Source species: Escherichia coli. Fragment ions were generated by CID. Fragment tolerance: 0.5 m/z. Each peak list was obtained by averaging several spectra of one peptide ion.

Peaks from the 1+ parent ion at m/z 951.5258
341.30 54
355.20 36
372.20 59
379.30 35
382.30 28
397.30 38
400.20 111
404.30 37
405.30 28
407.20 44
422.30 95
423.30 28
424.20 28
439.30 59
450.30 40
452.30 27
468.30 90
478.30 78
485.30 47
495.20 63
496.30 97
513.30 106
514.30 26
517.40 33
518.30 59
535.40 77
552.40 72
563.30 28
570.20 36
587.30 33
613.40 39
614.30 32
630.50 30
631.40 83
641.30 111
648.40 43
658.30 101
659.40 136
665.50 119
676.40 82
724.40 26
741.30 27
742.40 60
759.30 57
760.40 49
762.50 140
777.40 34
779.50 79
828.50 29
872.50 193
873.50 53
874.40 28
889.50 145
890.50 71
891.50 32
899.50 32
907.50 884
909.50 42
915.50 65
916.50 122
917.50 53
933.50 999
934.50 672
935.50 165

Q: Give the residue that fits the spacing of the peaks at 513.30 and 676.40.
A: The gap equals 163.10 and corresponds to tyrosine (Y), which has a residue mass of 163.06.

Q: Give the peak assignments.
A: 665.50 -> y5 | 400.20 -> b4 | 513.30 -> b5 | 676.40 -> b6 | 422.30 -> y3-NH3 | 762.50 -> y6-NH3 | 658.30 -> b6-H2O | 933.50 -> p-H2O | 423.30 -> y3-NH3 isotope | 514.30 -> b5 isotope

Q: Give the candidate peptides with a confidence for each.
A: ATNLLYTR, 99%

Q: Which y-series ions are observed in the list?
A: y5.

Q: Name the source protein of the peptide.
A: DNA protection during starvation protein (dps, P0ABT2), residues 11 to 18.

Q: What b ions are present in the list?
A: b4, b5 and b6.

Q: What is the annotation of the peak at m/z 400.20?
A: At m/z 400.20: b4, corresponding to the first 4 residues (ATNL), charge 1+.